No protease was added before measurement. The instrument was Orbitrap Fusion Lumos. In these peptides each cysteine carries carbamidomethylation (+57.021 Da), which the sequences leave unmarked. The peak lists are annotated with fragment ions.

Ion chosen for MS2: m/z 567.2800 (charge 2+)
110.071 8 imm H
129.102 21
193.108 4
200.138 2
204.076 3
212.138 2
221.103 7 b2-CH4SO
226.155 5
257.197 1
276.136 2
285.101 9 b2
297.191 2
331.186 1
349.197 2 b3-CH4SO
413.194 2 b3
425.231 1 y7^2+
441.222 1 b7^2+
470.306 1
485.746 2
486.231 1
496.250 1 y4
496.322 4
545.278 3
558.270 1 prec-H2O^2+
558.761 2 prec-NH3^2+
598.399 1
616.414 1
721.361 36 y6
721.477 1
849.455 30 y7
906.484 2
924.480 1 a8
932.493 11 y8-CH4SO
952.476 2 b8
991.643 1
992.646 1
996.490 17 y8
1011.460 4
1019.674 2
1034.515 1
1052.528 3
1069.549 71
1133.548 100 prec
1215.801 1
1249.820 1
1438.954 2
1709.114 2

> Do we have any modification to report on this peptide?
Yes: oxidation on M2.

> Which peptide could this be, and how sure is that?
{"HM[+15.9949]KPQSRAY": 0.99}

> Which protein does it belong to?
POC1 centriolar protein homolog A (POC1A, Q8NBT0, Homo sapiens), residues 47 to 55.

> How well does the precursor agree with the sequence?
Calculated m/z 567.2797 implies an error of +0.6 ppm.